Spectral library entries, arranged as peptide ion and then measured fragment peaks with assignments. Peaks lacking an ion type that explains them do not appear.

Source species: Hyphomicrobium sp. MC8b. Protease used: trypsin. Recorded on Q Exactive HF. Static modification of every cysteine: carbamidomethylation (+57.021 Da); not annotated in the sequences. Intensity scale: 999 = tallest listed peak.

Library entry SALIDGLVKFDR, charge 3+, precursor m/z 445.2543
<pre>
120.081  228 (immonium F)
158.092  60 (y1-NH3)
175.119  999 (y1)
286.139  434 (internal IDG)
385.210  189 (internal DGLV)
417.745  346 (y7^2+)
437.215  430 (y3)
475.257  265 (y8^2+)
565.310  694 (y4)
664.378  688 (y5)
777.464  104 (y6)
834.485  685 (y7)
949.511  805 (y8)
</pre>
P(correct): 0.99

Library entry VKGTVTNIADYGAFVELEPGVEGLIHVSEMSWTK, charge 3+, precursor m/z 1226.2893
<pre>
254.150  71 (internal PGV)
286.139  59 (internal GVE)
383.191  110 (internal EPGV)
386.240  66 (b4)
485.307  39 (b5)
521.273  90 (y4)
652.313  107 (y5)
700.392  75 (b7)
785.484  36 (a8)
796.461  62 (b8-NH3)
813.482  151 (b8)
868.387  318 (y7)
876.437  67 (y16-H2O^2+)
884.519  89 (b9)
885.446  455 (y16^2+)
940.964  68 (y17-H2O^2+)
967.454  218 (y8)
999.541  175 (b10)
1104.515  524 (y9)
1162.603  92 (b11)
1163.597  99 (b11 M+1)
1217.604  233 (y10)
1249.623  102 (y23-NH3^2+)
1273.648  74 (b13-NH3)
1290.668  294 (b13)
1387.698  251 (y12)
1437.734  185 (b14)
1516.757  209 (y13)
1536.784  78 (b15)
1665.838  90 (b16)
1672.824  140 (y15)
1751.859  102 (y16-H2O)
1769.894  999 (y16)
1880.912  77 (y17-H2O)
1898.944  126 (y17)
1907.970  124 (b18)
2012.019  61 (y18)
</pre>
P(correct): 0.99

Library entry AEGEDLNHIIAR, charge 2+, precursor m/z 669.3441
<pre>
102.055  429 (immonium E)
110.071  451 (immonium H)
112.087  83 (immonium R-NH3)
158.092  67 (y1-NH3)
159.077  179 (internal EG-CO)
173.092  999 (a2)
175.119  749 (y1)
187.070  347 (internal EG)
201.087  795 (b2)
229.130  79 (y2-NH3)
246.156  537 (y2)
258.108  291 (b3)
302.099  263 (internal GED)
359.240  547 (y3)
365.194  95 (internal LNH)
472.323  495 (y4)
569.300  184 (y10^2+)
609.382  606 (y5)
706.394  88 (y6-NH3)
723.426  586 (y6)
836.511  579 (y7)
866.363  59 (b8)
951.537  452 (y8)
1137.602  650 (y10)
</pre>
P(correct): 0.99

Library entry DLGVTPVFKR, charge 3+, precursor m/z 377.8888
<pre>
84.081  25 (immonium K-NH3)
86.097  477 (immonium L/I)
88.040  39 (a1)
120.081  74 (immonium F)
129.102  560 (internal GV-CO)
157.097  231 (internal GV)
158.092  14 (y1-NH3)
169.134  174 (internal PV-CO)
171.113  44 (internal LG)
175.119  280 (y1)
181.097  25 (internal TP-H2O)
197.128  85 (internal PV)
199.109  26 (internal TP)
201.123  999 (a2)
229.118  60 (b2)
258.145  34 (a3)
276.171  61 (internal FK)
286.187  41 (y2-NH3)
303.214  40 (y2)
323.705  227 (y5^2+)
365.223  28 (y6-H2O^2+)
374.230  43 (y6^2+)
433.256  37 (y3-NH3)
450.282  269 (y3)
532.322  11 (y4-NH3)
549.350  202 (y4)
629.378  38 (y5-NH3)
646.403  438 (y5)
747.450  92 (y6)
</pre>
P(correct): 0.99